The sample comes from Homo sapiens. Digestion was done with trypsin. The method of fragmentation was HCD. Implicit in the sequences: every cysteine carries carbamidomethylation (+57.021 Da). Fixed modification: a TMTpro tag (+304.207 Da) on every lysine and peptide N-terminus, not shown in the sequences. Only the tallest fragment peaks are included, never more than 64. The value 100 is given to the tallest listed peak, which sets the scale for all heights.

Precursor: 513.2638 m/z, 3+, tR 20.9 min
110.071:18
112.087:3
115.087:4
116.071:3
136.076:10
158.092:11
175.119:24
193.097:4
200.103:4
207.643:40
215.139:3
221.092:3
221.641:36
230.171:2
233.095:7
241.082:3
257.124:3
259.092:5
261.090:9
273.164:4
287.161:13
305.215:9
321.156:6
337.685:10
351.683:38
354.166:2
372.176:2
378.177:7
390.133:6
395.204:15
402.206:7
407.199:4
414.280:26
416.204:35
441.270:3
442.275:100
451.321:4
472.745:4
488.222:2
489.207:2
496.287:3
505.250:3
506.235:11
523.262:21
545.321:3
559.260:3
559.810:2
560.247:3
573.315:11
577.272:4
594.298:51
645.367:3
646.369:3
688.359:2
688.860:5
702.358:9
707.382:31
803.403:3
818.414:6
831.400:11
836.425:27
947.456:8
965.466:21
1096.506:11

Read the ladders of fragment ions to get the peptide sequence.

With a charge of 3+, the precursor at m/z 513.2638 amounts to 1536.770 Da as a neutral molecule.

y series, C-terminal end first, starting from the mass of water plus a proton (19.018):
y1 175.119: +156.101 = R
y3 395.204: +220.085 = a gap that fits G + Y (order open)
y4 523.262: +128.058 = Q
y5 594.298: +71.036 = A
y6 707.382: +113.084 = L/I
y7 836.425: +129.043 = E
y8 965.466: +129.041 = E
y9 1096.506: +131.040 = M
Step from the last y ion to MH+: 441.27 = H with the terminal +304.21

With a proton (1.007) as the starting point, the b ladder from the N-terminus reads:
b1 442.275: +441.268 = H with the terminal +304.21
b2 573.315: +131.040 = M
b3 702.358: +129.043 = E
b4 831.400: +129.042 = E

Partial sequence: HMEELAQ[220.085]R. L is written for L/I.

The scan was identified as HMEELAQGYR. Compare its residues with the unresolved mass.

- GY: calculated 220.085, observed 220.085
Calculated mass 1536.768 Da; observed 1536.770 Da.

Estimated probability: 0.99
Ions assigned: 110.071 (immonium H), 112.087 (immonium R-NH3), 136.076 (immonium Y), 158.092 (y1-NH3), 175.119 (y1), 193.097 (int GY-CO), 200.103 (int AQ), 221.092 (int GY), 221.641 (b1^2), 233.095 (int ME-CO), 241.082 (int EE-H2O), 257.124 (int AQG), 259.092 (int EE), 261.090 (int ME), 287.161 (b2^2), 305.215 (cleaved tag), 321.156 (y2-NH3), 351.683 (b3^2), 354.166 (int EEL-H2O), 372.176 (int EEL), 378.177 (y3-NH3), 390.133 (int MEE), 395.204 (y3), 407.199 (b4-H2O^2), 414.280 (a1), 416.204 (b4^2), 442.275 (b1), 472.745 (b5^2), 505.250 (y4-H2O), 506.235 (y4-NH3), 523.262 (y4), 545.321 (a2), 573.315 (b2), 577.272 (y5-NH3), 594.298 (y5), 702.358 (b3), 707.382 (y6), 803.403 (a4), 818.414 (y7-H2O), 831.400 (b4), 836.425 (y7), 947.456 (y8-H2O), 965.466 (y8), 1096.506 (y9)